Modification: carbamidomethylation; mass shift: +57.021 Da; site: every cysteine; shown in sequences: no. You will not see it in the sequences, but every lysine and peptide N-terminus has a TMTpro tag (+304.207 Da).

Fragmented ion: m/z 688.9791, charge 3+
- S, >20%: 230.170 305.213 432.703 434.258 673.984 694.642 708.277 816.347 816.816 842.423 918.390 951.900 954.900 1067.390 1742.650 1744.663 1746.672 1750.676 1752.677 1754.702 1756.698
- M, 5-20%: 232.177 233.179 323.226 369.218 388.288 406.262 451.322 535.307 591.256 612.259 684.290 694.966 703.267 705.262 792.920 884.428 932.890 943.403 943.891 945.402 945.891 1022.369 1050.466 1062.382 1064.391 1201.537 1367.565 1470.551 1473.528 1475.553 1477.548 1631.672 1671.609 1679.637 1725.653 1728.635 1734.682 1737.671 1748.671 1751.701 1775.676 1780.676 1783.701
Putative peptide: ETYGEMADCCAK and a sodium ion in place of a proton (+21.982 Da), position not fixed by the fragments
Confidence in the match: 0.40
Next best: n/a
Measured neutral mass: 2063.915 Da
Fragment annotation: intact tag 305.213, a1 406.262, b1 434.258, y1 451.322, b2 535.307, y7^2+ 591.256, y9^2+ 684.290, y11^2+ 816.347, y4 842.423, b5 884.428, y6 1050.466, y9 1367.565, y11 1631.672

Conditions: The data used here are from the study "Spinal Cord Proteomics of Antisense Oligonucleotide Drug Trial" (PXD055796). The origin of the sample is Homo sapiens. Post-mortem spinal cord tissue from C9orf72 ALS patients treated with the antisense oligonucleotide BIIB078, untreated C9orf72 ALS cases and controls was profiled by global proteomics to assess target engagement and proteome changes. Samples were TMT-multiplexed in two batches, each fractionated offline by high-pH reversed-phase chromatography. Sample conditions: run type: fraction series; material: spinal cord tissue; extract: high-pH reversed-phase peptide fraction; fraction: 49. Protease for the digest: trypsin. Data were collected with HCD fragmentation on Orbitrap Astral.